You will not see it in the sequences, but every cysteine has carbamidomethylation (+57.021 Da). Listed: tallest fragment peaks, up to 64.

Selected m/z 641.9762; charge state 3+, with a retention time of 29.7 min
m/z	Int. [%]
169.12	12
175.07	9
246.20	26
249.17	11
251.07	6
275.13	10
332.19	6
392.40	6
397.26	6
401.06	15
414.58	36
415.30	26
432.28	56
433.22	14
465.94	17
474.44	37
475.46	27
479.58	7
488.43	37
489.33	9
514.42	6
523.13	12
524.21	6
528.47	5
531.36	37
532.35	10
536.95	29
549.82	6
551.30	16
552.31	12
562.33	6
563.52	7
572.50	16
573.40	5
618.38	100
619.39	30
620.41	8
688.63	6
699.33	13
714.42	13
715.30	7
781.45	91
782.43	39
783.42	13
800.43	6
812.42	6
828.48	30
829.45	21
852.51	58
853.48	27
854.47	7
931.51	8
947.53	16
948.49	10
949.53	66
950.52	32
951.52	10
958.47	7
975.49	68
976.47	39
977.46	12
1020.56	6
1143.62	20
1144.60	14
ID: YIHHYNFPAYSVGEAR - secure
PTMs: none
Monoisotopic mass: 1922.9064 Da
Mass error: +0.2 ppm
Share of listed intensity explained: 73%
Cleavages seen: 11 of 15
Residues whose order the peaks leave open: Y1-H4, G13-E14
Peak identities: 175.07 is y1 | 246.20 is y2 | 432.28 is y4 | 531.36 is y5 | 618.38 is y6 | 781.45 is y7 | 852.51 is y8 | 949.53 is y9 | 551.30 is b4 | 714.42 is b5 | 828.48 is b6 | 975.49 is b7 | 488.43 is b7++ | 536.95 is b8++ | 1143.62 is b9 | 572.50 is b9++ | 931.51 is y9-H2O | 397.26 is b3-NH3 | 958.47 is b7-NH3 | 563.52 is b9-H2O++ | 249.17 is a2 | 800.43 is a6 | 947.53 is a7 | 433.22 is y4 isotope | 532.35 is y5 isotope | 619.39 is y6 isotope | 715.30 is b5 isotope | 782.43 is y7 isotope | 829.45 is b6 isotope | 853.48 is y8 isotope | 950.52 is y9 isotope | 976.47 is b7 isotope | 1144.60 is b9 isotope

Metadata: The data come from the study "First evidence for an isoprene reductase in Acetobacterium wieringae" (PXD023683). Experimental condition: organism: enrichment culture (Acetobacterium wieringae and Comamonas sp.); material: cells; medium: H2/bicarbonate minimal medium; treatment: isoprene; time: 10 days. Digestion: trypsin. Instrument = Orbitrap Fusion Lumos; fragmentation = HCD. Low-resolution MS/MS; allow 0.5 m/z on fragment masses.